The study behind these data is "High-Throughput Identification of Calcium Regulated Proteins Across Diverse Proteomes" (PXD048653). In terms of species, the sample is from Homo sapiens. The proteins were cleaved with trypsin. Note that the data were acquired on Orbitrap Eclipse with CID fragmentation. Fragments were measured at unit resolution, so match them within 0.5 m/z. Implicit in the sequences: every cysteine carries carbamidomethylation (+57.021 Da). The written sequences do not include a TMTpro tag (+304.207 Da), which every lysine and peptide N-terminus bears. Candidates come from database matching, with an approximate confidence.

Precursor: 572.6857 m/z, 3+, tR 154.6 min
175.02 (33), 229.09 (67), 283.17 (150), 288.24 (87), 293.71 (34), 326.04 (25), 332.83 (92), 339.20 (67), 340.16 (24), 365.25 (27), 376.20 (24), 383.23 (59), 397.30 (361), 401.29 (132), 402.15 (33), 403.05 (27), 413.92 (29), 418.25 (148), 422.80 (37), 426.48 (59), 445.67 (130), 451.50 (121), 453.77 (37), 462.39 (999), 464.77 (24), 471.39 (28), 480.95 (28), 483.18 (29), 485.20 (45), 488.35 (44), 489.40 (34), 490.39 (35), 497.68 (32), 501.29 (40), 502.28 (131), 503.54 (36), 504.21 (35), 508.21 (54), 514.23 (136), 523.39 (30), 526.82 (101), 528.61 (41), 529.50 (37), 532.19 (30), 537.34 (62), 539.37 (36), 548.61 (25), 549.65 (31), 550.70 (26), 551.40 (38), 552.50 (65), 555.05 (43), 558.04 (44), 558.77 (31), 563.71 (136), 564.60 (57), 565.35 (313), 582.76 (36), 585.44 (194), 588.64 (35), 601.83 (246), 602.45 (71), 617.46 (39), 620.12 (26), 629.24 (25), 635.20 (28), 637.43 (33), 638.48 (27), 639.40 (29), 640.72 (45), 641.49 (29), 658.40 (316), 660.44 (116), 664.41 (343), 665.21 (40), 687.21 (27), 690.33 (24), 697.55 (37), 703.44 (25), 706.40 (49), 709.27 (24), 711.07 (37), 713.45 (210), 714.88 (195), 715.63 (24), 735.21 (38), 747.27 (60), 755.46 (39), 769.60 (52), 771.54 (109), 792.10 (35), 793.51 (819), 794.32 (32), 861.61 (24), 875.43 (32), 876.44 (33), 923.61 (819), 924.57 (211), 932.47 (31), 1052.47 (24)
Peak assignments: y2 +IR = 288.24; y3 +L = 401.29; y4 +I = 514.23; y5 +A = 585.44; y6 +Q = 713.45; y8 +PL = 923.61; y8++ = 462.39; y9++ +E = 526.82; b1 +L = 418.25; b2 +M(+15.99) = 565.35; b2++ = 283.17; b3 +V = 664.41; b3++ = 332.83; b4 +E = 793.51; b4++ = 397.30; b6++ +PL = 502.28; b8++ +QA = 601.83; b9++ +I = 658.40; b10++ +L = 714.88; b11++ +I = 771.54; a2 = 537.34; y3 M+1 = 402.15; b4 M+1 = 794.32; y8 M+1 = 924.57
Leading candidate: LM(+15.99)VEPLQAILIR
Estimated probability: 99%
Could also be: none found
Modifications: oxidation on M2
Formula: C72[13C]7H139N17[15N]2O20S
Matched intensity: 67%
Cleavages seen: 10 of 11
Precursor neutral mass: 1715.035 Da